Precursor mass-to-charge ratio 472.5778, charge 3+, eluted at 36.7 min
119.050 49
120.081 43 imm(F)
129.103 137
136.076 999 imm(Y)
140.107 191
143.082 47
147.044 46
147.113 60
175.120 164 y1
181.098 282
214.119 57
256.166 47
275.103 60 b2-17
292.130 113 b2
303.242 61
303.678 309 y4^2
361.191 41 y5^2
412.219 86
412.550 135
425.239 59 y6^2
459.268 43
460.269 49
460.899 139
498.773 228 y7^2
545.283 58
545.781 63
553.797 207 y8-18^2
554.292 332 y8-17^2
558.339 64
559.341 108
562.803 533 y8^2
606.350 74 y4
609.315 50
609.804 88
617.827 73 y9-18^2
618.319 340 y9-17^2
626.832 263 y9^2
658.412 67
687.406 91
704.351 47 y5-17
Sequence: YQQFKDFQRR
Confidence: very high
PTMs: none | Formula: C64H94N20O17 | Intensity explained: 66% | Bonds covered: 7 of 9 | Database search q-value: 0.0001

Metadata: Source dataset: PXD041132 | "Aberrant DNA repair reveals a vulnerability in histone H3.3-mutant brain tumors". Sample origin: Homo sapiens. Total extracts run on SDS-PAGE; histone and SNAP-H3.3 bands excised, propionylated, trypsin digested, C8 StageTip cleaned; C18 nanoLC 50-min gradient, Q Exactive HF DDA top10. Experimental condition: strain: U2OS; material: cells (histone gel bands from total extract). The proteins underwent trypsin digestion. For these measurements the instrument was Q Exactive HF and fragmentation was done by HCD.